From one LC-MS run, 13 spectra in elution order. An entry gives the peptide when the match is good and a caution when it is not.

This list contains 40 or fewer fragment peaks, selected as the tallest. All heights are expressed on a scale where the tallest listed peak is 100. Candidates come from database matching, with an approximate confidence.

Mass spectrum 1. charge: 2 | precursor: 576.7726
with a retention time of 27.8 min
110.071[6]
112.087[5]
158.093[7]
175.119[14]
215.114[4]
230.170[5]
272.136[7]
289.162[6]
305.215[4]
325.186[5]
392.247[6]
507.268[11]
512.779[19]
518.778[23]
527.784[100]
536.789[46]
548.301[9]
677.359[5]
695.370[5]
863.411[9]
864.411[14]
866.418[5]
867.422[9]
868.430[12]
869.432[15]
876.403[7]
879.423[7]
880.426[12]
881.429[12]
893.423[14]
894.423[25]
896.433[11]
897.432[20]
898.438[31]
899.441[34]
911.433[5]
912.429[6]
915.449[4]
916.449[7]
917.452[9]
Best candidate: (tmtpro)-SSS(ph)FAGGR
Probability: 0.60
Lower-ranked matches: (tmtpro)-SS(ph)SFAGGR 0.35
Localization is not certain.
Measured neutral mass: 1151.531 Da
Peaks accounted for (best match):
175.119  y_1
289.162  y_3
507.268  y_5
392.247  b_1
158.093  y_1-NH3
215.114  y_2-NH3
272.136  y_3-NH3
548.301  b_3-H3PO4
695.370  b_4-H3PO4
527.784  prec-H3PO4 2+
112.087  imm(R-NH3)
305.215  tag ion

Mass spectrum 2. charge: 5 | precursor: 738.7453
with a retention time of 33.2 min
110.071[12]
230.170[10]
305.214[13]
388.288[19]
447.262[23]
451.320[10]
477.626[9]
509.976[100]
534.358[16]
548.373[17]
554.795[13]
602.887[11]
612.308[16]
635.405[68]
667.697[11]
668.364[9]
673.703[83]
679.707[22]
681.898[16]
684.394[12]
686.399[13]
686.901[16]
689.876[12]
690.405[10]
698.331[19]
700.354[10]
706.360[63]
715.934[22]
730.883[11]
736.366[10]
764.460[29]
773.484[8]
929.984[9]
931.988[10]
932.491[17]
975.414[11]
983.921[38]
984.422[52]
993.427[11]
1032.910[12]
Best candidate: (tmtpro)-DRPHAS(ph)GTDGDES(ph)EEDPPEHK(tmtpro)PSK(tmtpro)
Probability: 0.55
Lower-ranked matches: (tmtpro)-DRPHASGT(ph)DGDES(ph)EEDPPEHK(tmtpro)PSK(tmtpro) 0.30
Localization is not certain.
Measured neutral mass: 3688.690 Da
Peaks accounted for (best match):
451.320  y_1
635.405  y_3
534.358  y_4 2+
602.887  y_5 2+
715.934  y_7 2+
477.626  y_7 3+
764.460  y_8 2+
509.976  y_8 3+
554.795  b_8-H3PO4 2+
612.308  b_9-H3PO4 2+
698.331  b_11-H3PO4 2+
1032.910  b_16-H3PO4 2+
110.071  imm(H)
305.214  tag ion

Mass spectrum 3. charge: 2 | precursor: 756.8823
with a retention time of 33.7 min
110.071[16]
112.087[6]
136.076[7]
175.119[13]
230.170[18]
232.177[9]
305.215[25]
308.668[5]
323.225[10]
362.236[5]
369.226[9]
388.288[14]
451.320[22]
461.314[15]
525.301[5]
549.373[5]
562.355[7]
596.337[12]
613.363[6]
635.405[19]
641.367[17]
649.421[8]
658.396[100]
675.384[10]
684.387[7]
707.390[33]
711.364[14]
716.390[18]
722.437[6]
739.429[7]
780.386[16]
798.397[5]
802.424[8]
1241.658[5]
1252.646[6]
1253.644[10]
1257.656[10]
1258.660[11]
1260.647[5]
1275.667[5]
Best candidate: (tmtpro)-GYADS(ph)PSK(tmtpro)
Probability: 0.95
Explained intensity: 23% | Measured neutral mass: 1511.750 Da
Peaks accounted for:
451.320  y_1
635.405  y_3
362.236  b_1
525.301  b_2
596.337  b_3
711.364  b_4
780.386  b_5-H3PO4
136.076  imm(Y)
305.215  tag ion

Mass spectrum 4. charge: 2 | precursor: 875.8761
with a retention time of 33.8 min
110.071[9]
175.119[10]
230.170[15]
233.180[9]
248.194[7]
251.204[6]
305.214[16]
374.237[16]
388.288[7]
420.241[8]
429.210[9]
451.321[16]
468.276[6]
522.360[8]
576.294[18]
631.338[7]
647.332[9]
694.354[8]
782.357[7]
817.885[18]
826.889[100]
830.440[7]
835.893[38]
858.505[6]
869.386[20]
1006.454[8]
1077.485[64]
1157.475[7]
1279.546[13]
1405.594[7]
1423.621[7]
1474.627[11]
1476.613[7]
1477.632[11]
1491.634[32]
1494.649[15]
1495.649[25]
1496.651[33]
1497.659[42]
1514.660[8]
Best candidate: (tmtpro)-S(ph)SDAHSSWYNGR
Probability: 0.99
Explained intensity: 42% | Measured neutral mass: 1749.738 Da
Peaks accounted for:
175.119  y_1
782.357  y_6
869.386  y_7
1006.454  y_8
1077.485  y_9
1279.546  y_11
1405.594  b_9
576.294  b_3-H3PO4
647.332  b_4-H3PO4
826.889  prec-H3PO4 2+
110.071  imm(H)
305.214  tag ion

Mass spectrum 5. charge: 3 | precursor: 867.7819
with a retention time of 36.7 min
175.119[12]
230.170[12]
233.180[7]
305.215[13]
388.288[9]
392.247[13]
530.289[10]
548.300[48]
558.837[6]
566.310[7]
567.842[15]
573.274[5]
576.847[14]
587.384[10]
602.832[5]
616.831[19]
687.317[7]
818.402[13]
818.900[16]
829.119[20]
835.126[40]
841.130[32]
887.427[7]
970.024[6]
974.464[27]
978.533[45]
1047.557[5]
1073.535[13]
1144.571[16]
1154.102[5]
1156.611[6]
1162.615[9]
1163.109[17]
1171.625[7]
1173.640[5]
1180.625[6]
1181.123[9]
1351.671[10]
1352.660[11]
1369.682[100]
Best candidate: (tmtpro)-SSS(ph)PGK(tmtpro)PQAVSSLNSSHSR
Probability: 0.95
Explained intensity: 65% | Measured neutral mass: 2600.324 Da
Peaks accounted for:
175.119  y_1
573.274  y_5
687.317  y_6
887.427  y_8
974.464  y_9
1073.535  y_10
1144.571  y_11
1369.682  y_13
978.533  y_16 2+
392.247  b_1
616.831  b_6 2+
1351.671  y_13-H2O
1352.660  y_13-NH3
970.024  y_16-NH3 2+
548.300  b_3-H3PO4
567.842  b_6-H3PO4 2+
835.126  prec-H3PO4 3+
587.384  int(PGK(tmtpro))
305.215  tag ion

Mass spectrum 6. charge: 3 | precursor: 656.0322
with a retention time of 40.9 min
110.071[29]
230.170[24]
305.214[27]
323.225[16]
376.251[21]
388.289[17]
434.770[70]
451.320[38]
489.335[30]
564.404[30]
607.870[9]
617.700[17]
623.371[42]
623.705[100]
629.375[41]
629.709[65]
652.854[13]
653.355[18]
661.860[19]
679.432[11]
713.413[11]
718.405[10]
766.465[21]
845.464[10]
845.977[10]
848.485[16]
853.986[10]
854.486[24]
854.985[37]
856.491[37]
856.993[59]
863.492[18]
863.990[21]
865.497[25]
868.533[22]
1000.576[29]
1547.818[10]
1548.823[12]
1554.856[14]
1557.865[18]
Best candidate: (tmtpro)-ALPRGS(ph)PHSDLK(tmtpro)
Probability: 0.99
Explained intensity: 38% | Measured neutral mass: 1965.075 Da
Peaks accounted for:
451.320  y_1
564.404  y_2
679.432  y_3
766.465  y_4
1000.576  y_6
376.251  b_1
489.335  b_2
868.533  b_6-H3PO4
434.770  b_6-H3PO4 2+
652.854  b_10-H3PO4 2+
623.371  prec-H3PO4 3+
110.071  imm(H)
305.214  tag ion
653.355  b_10-H3PO4 2+ M+1

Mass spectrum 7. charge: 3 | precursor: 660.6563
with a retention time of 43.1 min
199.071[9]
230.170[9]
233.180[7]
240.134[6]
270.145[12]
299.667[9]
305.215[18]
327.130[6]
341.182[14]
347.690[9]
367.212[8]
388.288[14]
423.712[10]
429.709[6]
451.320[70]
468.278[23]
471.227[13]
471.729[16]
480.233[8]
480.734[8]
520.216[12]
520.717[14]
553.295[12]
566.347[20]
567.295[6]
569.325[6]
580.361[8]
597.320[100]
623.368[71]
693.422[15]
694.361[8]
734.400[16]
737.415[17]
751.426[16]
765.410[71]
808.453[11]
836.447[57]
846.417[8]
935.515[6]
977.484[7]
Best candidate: (tmtpro)-SHS(ph)METMVGGQK(tmtpro)
Probability: 0.65
Lower-ranked matches: (tmtpro)-S(ph)HSMETMVGGQK(tmtpro) 0.20
Localization is not certain.
Measured neutral mass: 1978.947 Da
Peaks accounted for (best match):
451.320  y_1
693.422  y_4
299.667  b_3-H3PO4 2+
429.709  b_5-H3PO4 2+
480.233  b_6-H3PO4 2+
520.216  b_6-H2O 2+
305.215  tag ion
480.734  b_6-H3PO4 2+ M+1
520.717  b_6-H2O 2+ M+1

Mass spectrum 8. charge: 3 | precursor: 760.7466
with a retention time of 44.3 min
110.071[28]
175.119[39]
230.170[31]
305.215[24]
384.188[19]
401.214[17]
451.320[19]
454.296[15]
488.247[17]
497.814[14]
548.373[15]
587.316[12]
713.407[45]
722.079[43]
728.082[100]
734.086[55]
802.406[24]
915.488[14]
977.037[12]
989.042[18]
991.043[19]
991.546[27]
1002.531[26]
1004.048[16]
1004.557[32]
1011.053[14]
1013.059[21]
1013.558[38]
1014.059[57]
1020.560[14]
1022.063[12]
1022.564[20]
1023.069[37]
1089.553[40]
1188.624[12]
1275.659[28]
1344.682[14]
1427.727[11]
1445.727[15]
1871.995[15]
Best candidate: (tmtpro)-K(tmtpro)TS(ph)SVSSISQVSPER
Probability: 0.85
Lower-ranked matches: none of these 0.15
Explained intensity: 47% | Measured neutral mass: 2279.218 Da
Peaks accounted for:
175.119  y_1
401.214  y_3
488.247  y_4
587.316  y_5
802.406  y_7
915.488  y_8
1002.531  y_9
1089.553  y_10
1188.624  y_11
1275.659  y_12
989.042  b_13 2+
384.188  y_3-NH3
1344.682  y_13-H3PO4
1445.727  y_14-H3PO4
454.296  b_3-H3PO4 2+
497.814  b_4-H3PO4 2+
1004.557  b_14-H3PO4 2+
728.082  prec-H3PO4 3+
305.215  tag ion

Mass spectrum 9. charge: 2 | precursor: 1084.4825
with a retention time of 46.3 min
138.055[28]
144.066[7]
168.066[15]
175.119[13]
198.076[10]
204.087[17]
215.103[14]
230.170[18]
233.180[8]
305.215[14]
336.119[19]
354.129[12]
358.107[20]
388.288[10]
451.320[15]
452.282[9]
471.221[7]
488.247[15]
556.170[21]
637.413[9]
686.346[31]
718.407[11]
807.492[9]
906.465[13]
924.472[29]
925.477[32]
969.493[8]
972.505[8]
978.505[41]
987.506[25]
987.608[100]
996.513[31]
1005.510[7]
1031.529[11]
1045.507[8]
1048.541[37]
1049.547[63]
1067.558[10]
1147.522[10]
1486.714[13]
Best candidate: (tmtpro)-FGSTGST(ph)PPVS(ph)PTPSER
Probability: 0.30
Lower-ranked matches: (tmtpro)-FGS(ph)TGSTPPVS(ph)PTPSER 0.30; (tmtpro)-FGST(ph)GSTPPVS(ph)PTPSER 0.15; (tmtpro)-FGSTGS(ph)TPPVS(ph)PTPSER 0.10; none of these 0.15
Localization is not certain.
Measured neutral mass: 2166.950 Da
Peaks accounted for (best match):
175.119  y_1
488.247  y_4
686.346  y_6
452.282  b_1
471.221  y_4-NH3
1048.541  y_10-H3PO4
924.472  b_7-H3PO4
305.215  tag ion
925.477  b_7-H3PO4 M+1

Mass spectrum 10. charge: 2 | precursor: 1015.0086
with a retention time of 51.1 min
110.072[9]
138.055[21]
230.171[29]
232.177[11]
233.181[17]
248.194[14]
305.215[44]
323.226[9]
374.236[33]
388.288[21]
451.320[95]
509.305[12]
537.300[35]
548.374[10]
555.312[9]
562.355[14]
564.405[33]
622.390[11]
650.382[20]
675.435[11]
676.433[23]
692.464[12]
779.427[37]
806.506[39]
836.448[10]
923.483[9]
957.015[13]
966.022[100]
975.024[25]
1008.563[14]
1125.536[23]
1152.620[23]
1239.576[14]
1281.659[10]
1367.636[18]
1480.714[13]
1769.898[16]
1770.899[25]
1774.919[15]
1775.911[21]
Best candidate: (tmtpro)-S(ph)YLEGSSDNQLK(tmtpro)
Probability: 0.99
Explained intensity: 61% | Measured neutral mass: 2028.003 Da
Peaks accounted for:
451.320  y_1
564.405  y_2
692.464  y_3
806.506  y_4
1008.563  y_6
1152.620  y_8
1281.659  y_9
675.435  y_3-NH3
537.300  b_2-H3PO4
650.382  b_3-H3PO4
779.427  b_4-H3PO4
836.448  b_5-H3PO4
923.483  b_6-H3PO4
1125.536  b_8-H3PO4
1239.576  b_9-H3PO4
1367.636  b_10-H3PO4
1480.714  b_11-H3PO4
966.022  prec-H3PO4 2+
305.215  tag ion

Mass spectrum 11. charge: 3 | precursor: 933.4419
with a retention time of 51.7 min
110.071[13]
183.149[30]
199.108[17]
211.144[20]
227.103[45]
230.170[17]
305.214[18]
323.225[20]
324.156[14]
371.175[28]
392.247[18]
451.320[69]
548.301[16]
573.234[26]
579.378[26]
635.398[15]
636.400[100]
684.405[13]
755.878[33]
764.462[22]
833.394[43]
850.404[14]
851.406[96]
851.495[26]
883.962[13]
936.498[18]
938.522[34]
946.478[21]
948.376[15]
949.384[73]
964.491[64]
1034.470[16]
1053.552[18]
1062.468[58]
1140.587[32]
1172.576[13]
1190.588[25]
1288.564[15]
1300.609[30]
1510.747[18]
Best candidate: (tmtpro)-SSS(ph)TSDIPEPLC(cam)SDSSQGQK(tmtpro)
Probability: 0.40
Lower-ranked matches: (tmtpro)-SS(ph)STSDIPEPLC(cam)SDSSQGQK(tmtpro) 0.25; (tmtpro)-SSSTS(ph)DIPEPLC(cam)SDSSQGQK(tmtpro) 0.15; (tmtpro)-SSST(ph)SDIPEPLC(cam)SDSSQGQK(tmtpro) 0.15
Localization is not certain.
Measured neutral mass: 2797.304 Da
Peaks accounted for (best match):
451.320  y_1
579.378  y_2
636.400  y_3
764.462  y_4
851.495  y_5
938.522  y_6
1053.552  y_7
1140.587  y_8
1300.609  y_9
1510.747  y_11
755.878  y_11 2+
392.247  b_1
949.384  b_6
1062.468  b_7
1288.564  b_9
548.301  b_3-H3PO4
851.406  b_6-H3PO4
964.491  b_7-H3PO4
1190.588  b_9-H3PO4
1034.470  a_7
183.149  int(IP-CO)
199.108  int(PE-CO)
211.144  int(IP)
227.103  int(PE)
324.156  int(PEP)
371.175  int(PLC(cam))
573.234  int(PLC(cam)SD)
305.214  tag ion

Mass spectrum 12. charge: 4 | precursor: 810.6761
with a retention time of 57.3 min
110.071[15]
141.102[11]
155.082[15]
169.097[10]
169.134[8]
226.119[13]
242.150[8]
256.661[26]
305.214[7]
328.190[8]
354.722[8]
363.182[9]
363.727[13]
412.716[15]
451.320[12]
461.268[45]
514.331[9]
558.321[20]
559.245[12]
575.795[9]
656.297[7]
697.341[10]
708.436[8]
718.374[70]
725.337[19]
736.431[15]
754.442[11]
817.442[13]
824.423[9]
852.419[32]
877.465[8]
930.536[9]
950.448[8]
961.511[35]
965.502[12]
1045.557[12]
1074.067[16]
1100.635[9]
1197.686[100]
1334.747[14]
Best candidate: (tmtpro)-SS(ph)PPVLQGPAPAGFSQHPGLLVPHTHAR
Probability: 0.85
Lower-ranked matches: (tmtpro)-S(ph)SPPVLQGPAPAGFSQHPGLLVPHTHAR 0.15
Localization is not certain.
Explained intensity: 73% | Measured neutral mass: 3238.675 Da
Peaks accounted for (best match):
718.374  y_6
817.442  y_7
1100.635  y_10
1197.686  y_11
1334.747  y_12
877.465  y_16 2+
961.511  y_18 2+
1045.557  y_20 2+
1074.067  y_21 2+
559.245  b_2
656.297  b_3
852.419  b_5
965.502  b_6
461.268  b_2-H3PO4
558.321  b_3-H3PO4
754.442  b_5-H3PO4
824.423  a_5
141.102  int(PA-CO)
155.082  int(GP)
169.097  int(PA)
226.119  int(GPA)
242.150  int(LQ)
110.071  imm(H)
305.214  tag ion

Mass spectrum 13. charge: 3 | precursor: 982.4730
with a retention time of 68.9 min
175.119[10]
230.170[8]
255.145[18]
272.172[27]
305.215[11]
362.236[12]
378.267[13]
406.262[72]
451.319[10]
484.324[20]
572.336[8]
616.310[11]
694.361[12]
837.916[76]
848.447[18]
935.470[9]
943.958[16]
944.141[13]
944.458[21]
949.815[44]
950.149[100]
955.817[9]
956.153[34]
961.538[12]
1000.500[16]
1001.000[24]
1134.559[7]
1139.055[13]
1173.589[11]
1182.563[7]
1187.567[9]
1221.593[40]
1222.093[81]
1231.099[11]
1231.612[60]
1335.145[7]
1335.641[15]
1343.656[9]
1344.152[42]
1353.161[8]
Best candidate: (tmtpro)-TPS(ph)FELPDASERPPTYC(cam)ELVPR
Probability: 0.99
Explained intensity: 77% | Measured neutral mass: 2944.397 Da
Peaks accounted for:
175.119  y_1
272.172  y_2
484.324  y_4
1134.559  y_9
1231.612  y_10
616.310  y_10 2+
694.361  y_11 2+
837.916  y_14 2+
943.958  y_16 2+
1000.500  y_17 2+
406.262  b_1
255.145  y_2-NH3
1221.593  y_21-H3PO4 2+
572.336  b_3-H3PO4
848.447  b_5-H3PO4
961.538  b_6-H3PO4
1182.563  b_18-H3PO4 2+
378.267  a_1
949.815  prec-H3PO4 3+
305.215  tag ion
944.458  y_16 2+ M+1
950.149  prec-H3PO4 3+ M+1
1001.000  y_17 2+ M+1
1222.093  y_21-H3PO4 2+ M+1

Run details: Source species: Homo sapiens. The study asks how 3D spheroid culture, which mimics malignant peritoneal effusion, changes the proteome and phosphoproteome of high grade endometrial carcinoma cells, and whether the kinase MAPK14 (p38a) is needed for these changes. Wild type and MAPK14 knockout HEC-50B cells were grown as 2D monolayers or 3D spheroids for 12 days in biological triplicate, then TMTpro 16plex labelled and pooled. These runs are the phosphopeptide-enriched fractions of the pooled plex. Sample conditions: strain: HEC-50B; material: cells; time: 12 days culture; extract: phosphopeptides (Fe-NTA enrichment); mixed conditions: wild type and MAPK14 knockout, 2D monolayer and 3D spheroid; fraction: 2. Peptides were generated by digestion with trypsin. Spectra from Orbitrap Exploris 480, fragmentation method HCD.